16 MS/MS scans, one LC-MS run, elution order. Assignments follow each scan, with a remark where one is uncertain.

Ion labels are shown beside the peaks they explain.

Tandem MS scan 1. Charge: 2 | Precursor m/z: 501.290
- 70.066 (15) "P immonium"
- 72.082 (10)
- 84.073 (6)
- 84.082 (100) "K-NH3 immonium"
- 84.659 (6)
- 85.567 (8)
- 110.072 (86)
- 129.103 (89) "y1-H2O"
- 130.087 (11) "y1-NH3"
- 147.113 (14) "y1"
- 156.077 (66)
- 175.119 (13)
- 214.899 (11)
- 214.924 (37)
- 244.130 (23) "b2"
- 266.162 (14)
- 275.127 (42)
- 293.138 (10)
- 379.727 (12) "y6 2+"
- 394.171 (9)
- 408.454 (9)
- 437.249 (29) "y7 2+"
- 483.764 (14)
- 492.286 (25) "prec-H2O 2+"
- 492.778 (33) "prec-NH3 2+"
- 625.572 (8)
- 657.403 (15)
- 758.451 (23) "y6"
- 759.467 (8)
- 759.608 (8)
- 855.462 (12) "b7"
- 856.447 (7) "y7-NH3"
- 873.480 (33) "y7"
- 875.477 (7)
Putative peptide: KDRTKPEK - toss-up, 40%

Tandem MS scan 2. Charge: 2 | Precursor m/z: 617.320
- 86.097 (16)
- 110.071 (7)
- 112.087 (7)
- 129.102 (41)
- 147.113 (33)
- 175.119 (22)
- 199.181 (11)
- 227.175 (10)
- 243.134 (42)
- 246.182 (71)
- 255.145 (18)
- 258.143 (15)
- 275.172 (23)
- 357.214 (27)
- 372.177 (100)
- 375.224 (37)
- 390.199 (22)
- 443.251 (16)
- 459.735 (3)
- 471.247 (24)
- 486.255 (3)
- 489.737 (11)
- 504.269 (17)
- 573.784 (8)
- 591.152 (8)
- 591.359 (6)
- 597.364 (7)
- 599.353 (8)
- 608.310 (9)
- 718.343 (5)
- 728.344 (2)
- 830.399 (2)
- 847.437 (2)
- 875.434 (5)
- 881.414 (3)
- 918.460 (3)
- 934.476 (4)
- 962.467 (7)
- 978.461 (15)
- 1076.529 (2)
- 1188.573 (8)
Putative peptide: unknown

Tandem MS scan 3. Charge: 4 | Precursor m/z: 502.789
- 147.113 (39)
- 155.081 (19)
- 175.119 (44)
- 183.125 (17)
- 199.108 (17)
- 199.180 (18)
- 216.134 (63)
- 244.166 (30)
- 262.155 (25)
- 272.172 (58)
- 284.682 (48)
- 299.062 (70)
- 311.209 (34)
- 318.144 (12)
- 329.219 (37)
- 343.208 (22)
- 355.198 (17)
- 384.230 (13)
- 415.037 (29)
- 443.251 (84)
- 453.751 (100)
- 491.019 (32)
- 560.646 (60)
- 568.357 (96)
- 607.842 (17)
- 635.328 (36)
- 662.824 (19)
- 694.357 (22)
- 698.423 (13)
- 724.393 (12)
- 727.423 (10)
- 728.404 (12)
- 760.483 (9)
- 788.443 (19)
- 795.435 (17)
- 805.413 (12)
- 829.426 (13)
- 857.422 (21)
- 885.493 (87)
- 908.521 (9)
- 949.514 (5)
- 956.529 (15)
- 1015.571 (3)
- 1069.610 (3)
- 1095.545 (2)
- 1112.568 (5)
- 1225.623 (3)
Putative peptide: no peptide assigned

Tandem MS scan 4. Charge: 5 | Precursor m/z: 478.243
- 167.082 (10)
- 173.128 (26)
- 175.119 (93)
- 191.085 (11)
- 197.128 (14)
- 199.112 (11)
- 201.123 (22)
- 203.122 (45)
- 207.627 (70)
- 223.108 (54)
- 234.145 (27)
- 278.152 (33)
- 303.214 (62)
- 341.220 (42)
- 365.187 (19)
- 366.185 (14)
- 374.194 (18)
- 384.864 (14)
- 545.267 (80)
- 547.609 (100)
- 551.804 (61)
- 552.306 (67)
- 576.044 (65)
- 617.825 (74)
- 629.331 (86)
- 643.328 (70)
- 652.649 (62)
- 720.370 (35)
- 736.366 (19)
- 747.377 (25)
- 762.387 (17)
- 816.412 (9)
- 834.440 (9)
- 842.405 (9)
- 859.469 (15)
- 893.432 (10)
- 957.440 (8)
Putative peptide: unassigned

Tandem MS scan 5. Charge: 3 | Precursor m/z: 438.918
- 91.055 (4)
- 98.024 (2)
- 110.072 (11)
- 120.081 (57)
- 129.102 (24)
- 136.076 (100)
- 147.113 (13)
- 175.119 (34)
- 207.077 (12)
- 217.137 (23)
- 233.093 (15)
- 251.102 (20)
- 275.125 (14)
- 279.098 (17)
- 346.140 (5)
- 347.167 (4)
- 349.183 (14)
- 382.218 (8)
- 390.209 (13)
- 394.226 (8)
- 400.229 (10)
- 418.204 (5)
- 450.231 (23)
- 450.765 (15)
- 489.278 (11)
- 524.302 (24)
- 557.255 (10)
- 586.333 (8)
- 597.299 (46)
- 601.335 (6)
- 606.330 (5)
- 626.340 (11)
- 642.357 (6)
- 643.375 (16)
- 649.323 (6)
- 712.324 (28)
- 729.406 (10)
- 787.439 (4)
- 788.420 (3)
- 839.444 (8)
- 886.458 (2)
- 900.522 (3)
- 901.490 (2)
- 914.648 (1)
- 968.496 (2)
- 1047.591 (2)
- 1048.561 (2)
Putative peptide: no reliable match

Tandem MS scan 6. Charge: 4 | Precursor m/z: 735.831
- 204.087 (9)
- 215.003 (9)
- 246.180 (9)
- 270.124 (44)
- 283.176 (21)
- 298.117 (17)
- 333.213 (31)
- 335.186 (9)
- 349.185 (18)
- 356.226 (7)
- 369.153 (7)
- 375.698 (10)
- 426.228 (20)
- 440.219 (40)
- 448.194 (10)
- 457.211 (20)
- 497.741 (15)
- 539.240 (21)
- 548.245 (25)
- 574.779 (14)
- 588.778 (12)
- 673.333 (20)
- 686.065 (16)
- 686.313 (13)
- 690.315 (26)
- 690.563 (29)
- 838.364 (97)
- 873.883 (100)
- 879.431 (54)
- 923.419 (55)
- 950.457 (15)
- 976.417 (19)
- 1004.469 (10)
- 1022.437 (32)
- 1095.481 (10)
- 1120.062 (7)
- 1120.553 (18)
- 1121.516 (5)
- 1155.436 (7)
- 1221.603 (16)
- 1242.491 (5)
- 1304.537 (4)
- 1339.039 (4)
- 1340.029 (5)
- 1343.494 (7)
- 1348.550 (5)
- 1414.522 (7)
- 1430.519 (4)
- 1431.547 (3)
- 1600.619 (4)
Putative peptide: no confident match

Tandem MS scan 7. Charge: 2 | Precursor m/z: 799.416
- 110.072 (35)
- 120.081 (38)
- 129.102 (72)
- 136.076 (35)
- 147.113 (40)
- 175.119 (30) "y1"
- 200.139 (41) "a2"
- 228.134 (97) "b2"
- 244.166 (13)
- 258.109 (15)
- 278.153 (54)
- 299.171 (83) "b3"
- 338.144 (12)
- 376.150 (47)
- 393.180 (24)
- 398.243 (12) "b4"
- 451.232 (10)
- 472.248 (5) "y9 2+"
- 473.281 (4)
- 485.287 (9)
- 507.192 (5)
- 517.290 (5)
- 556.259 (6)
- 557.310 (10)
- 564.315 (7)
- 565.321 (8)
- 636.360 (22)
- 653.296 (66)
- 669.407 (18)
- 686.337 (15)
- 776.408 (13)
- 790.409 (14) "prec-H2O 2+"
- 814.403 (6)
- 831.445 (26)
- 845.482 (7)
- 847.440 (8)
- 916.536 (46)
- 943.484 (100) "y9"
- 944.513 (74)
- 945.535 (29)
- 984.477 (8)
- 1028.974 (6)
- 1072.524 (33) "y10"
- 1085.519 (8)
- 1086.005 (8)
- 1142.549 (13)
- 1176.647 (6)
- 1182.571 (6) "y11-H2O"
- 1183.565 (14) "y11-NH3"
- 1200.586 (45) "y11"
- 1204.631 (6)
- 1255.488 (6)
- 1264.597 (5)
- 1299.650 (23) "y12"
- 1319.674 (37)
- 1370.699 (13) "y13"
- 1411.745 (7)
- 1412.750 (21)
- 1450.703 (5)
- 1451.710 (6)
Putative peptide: NLAVQEPASALEEAR - likely, 80%

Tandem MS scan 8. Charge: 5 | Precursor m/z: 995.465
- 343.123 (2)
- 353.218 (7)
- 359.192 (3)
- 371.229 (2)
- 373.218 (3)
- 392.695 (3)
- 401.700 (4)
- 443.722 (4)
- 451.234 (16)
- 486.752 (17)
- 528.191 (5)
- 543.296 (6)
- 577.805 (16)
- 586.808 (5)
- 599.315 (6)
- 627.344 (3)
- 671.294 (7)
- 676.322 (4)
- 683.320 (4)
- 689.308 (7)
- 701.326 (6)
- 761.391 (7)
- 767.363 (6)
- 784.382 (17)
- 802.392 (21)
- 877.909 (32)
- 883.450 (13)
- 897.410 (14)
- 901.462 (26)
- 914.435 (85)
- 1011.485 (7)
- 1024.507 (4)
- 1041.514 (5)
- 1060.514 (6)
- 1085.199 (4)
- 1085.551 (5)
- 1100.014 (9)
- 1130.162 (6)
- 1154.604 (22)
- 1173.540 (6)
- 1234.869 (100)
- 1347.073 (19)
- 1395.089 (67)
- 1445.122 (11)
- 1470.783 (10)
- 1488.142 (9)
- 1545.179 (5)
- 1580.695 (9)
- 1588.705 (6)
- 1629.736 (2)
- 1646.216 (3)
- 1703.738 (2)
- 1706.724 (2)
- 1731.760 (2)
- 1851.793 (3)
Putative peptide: not identified

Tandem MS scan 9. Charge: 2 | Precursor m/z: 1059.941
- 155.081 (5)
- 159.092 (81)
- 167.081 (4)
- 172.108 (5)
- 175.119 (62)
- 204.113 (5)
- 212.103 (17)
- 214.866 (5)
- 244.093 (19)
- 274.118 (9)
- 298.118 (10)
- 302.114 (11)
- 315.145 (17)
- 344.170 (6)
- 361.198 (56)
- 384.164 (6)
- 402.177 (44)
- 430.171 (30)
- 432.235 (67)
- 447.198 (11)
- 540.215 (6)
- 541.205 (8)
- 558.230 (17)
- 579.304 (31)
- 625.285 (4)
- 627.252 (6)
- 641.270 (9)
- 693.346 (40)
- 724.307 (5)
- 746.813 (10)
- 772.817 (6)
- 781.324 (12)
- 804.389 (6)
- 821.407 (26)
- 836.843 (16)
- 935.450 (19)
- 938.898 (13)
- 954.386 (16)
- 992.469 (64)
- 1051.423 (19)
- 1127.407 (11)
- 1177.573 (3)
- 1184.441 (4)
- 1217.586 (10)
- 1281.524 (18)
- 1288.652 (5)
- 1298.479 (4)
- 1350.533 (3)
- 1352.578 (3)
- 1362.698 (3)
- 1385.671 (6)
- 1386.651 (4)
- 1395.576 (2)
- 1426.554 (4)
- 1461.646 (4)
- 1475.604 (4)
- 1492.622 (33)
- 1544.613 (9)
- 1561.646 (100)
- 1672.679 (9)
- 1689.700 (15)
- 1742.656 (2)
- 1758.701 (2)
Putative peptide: no confident match

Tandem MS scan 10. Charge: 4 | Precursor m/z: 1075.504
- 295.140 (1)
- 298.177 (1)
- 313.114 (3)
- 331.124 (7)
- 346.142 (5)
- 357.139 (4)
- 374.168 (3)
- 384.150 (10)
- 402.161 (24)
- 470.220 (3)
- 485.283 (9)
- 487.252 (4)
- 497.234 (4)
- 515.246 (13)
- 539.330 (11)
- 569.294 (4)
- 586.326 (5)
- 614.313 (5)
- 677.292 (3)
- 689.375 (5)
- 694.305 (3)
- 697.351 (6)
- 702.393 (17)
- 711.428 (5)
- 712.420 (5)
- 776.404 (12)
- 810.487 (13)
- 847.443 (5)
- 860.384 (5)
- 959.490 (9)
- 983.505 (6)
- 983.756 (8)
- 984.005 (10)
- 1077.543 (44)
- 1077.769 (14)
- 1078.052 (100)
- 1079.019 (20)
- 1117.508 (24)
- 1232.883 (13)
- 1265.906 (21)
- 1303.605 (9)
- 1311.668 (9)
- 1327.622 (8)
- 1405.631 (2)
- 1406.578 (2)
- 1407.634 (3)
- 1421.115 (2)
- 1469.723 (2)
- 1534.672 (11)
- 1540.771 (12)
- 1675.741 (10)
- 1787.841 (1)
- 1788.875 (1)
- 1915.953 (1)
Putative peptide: no reliable match

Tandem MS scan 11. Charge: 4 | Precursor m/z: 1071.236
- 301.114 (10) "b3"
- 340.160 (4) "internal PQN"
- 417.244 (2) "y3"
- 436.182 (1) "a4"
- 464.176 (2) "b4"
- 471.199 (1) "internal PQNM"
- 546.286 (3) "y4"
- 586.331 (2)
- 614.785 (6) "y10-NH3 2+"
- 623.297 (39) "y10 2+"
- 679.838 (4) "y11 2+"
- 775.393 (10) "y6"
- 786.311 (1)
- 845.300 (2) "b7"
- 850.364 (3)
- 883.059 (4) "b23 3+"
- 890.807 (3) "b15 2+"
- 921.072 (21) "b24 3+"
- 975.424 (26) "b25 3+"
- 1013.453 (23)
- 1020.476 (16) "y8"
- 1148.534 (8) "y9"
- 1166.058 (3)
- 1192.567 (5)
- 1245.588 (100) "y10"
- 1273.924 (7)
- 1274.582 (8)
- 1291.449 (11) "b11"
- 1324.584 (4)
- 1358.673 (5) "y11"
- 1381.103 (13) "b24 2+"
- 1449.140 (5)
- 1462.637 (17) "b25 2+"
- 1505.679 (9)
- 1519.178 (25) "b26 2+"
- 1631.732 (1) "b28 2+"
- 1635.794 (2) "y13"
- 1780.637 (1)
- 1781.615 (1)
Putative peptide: [+42.0106]-SNGYEDHMAEDCRDDIGRTNLIVNYLPQNMTQEELR - very likely, 90%

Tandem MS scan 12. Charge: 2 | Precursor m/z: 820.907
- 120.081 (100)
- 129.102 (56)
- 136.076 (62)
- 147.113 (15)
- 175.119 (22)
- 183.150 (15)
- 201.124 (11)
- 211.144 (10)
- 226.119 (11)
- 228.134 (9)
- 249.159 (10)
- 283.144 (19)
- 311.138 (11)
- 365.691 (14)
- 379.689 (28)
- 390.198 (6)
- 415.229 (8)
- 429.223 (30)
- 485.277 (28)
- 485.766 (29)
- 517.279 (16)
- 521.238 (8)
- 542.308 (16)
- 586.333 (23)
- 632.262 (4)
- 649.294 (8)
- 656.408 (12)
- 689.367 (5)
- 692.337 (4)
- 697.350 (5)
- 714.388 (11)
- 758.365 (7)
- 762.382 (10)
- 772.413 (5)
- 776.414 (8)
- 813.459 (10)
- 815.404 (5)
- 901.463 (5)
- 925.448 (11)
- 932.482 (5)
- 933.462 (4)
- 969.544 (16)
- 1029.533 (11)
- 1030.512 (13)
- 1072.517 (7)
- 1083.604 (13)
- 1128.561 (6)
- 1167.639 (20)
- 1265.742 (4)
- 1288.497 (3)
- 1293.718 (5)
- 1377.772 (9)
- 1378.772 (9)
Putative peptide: no peptide assigned

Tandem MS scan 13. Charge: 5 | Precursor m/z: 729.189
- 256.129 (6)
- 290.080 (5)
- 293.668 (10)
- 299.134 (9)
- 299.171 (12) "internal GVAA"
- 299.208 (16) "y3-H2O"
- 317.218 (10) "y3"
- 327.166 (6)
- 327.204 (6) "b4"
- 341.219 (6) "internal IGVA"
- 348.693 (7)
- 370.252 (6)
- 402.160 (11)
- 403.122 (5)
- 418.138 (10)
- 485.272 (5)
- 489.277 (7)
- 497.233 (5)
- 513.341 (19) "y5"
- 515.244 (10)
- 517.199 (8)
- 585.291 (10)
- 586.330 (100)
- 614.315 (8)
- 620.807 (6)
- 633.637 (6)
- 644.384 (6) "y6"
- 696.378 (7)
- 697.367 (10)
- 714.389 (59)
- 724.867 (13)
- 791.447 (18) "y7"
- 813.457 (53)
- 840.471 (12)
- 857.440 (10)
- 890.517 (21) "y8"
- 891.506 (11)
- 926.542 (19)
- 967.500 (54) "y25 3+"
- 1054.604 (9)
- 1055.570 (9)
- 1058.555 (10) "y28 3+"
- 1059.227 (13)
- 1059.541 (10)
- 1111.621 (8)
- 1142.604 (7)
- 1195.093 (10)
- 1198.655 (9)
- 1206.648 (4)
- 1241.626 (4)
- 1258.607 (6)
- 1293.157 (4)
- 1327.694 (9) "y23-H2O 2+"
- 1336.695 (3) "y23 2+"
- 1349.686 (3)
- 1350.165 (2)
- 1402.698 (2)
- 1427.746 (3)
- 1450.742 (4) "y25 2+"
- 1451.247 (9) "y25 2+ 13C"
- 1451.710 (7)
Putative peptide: GIGVAASSVPMNFKDLIETKAEEHNIVFMPVIGK - very likely, 90%

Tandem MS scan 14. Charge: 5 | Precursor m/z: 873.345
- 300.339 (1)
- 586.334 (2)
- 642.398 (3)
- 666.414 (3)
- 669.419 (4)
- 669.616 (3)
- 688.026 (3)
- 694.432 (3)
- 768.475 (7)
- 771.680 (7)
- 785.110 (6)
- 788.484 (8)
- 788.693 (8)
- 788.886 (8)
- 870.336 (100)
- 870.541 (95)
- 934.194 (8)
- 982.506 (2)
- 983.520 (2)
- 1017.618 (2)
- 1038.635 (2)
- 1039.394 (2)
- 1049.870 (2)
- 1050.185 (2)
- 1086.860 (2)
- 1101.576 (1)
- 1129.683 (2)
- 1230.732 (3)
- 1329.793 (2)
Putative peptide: none found

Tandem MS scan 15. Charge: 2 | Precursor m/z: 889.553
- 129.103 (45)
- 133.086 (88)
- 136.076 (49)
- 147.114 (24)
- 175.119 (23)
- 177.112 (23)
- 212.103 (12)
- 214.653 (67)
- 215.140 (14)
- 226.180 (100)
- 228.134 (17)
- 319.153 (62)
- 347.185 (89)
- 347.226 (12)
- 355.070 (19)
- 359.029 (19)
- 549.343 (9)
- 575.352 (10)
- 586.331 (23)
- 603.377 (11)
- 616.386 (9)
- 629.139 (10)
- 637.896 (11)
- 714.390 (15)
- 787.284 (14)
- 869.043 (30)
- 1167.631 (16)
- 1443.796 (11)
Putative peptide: unidentified

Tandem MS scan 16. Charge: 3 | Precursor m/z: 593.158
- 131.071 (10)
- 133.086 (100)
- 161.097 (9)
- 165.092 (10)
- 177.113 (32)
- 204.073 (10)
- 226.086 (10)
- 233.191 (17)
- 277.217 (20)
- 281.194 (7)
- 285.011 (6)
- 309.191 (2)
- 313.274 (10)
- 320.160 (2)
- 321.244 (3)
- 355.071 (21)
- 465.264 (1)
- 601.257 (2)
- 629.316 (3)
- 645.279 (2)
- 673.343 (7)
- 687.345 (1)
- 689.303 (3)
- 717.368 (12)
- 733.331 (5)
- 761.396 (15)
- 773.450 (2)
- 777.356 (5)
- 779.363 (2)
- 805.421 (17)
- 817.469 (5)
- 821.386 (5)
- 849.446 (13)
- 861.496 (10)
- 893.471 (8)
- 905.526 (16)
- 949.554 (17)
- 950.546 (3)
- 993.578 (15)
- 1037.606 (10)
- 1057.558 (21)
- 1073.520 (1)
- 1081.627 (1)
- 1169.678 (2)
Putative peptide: no reliable match

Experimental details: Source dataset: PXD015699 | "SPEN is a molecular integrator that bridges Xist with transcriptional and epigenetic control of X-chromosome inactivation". The analysed material came from Mus musculus. Experimental condition: material: nuclear extract; extract: GFP-trap immunoprecipitate. Peptides were produced with trypsin as the protease. Recorded with HCD fragmentation (instrument: Q Exactive HF-X).